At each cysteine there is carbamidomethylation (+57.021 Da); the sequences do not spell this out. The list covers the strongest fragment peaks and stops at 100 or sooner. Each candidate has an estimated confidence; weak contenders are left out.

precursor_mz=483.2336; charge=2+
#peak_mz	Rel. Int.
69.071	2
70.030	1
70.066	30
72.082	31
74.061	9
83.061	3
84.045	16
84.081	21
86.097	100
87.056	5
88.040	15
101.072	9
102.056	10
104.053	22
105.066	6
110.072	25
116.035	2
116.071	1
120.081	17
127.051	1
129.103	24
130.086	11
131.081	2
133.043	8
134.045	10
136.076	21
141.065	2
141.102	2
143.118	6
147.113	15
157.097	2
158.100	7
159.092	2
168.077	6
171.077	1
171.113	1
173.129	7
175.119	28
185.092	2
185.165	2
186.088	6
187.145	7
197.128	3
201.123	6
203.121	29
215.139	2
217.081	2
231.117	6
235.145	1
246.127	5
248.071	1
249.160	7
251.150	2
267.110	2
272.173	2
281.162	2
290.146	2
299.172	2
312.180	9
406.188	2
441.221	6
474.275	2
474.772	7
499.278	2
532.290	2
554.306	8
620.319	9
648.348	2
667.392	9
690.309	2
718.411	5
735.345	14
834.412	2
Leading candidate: MVDTLACR (highly likely)
Elemental formula: C38H68N12O13S2 | Intensity explained: 42% | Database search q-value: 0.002 | From protein: Huntingtin (Htt, P42859) | Residues: 1986-1993 | Species: Mus musculus | Observed mass: 964.453 Da | Residues whose order the peaks leave open: T4-L5, A6-C7
Assignments:
72.082 → imm V
74.061 → imm T
86.097 → imm L/I
88.040 → imm D
104.053 → imm M
133.043 → imm C(cam)
175.119 → y1
203.121 → a2
231.117 → b2
406.188 → y3
620.319 → y5
735.345 → y6
834.412 → y7

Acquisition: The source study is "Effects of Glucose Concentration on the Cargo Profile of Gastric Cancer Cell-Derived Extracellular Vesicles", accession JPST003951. Sampled organism(s): Mus musculus. The study asks how glucose availability shapes the cargo of extracellular vesicles released by gastric cancer cells. GAN-KP mouse gastric cancer cells were cultured in normal glucose, high glucose or long-term high glucose (a model of chronic diabetes), and EVs from the conditioned media were profiled by proteomics and transcriptomics. Sample conditions: strain: GAN-KP gastric cancer cells; material: extracellular vesicles from conditioned medium. The proteins underwent trypsin digestion. These spectra were measured on Q Exactive.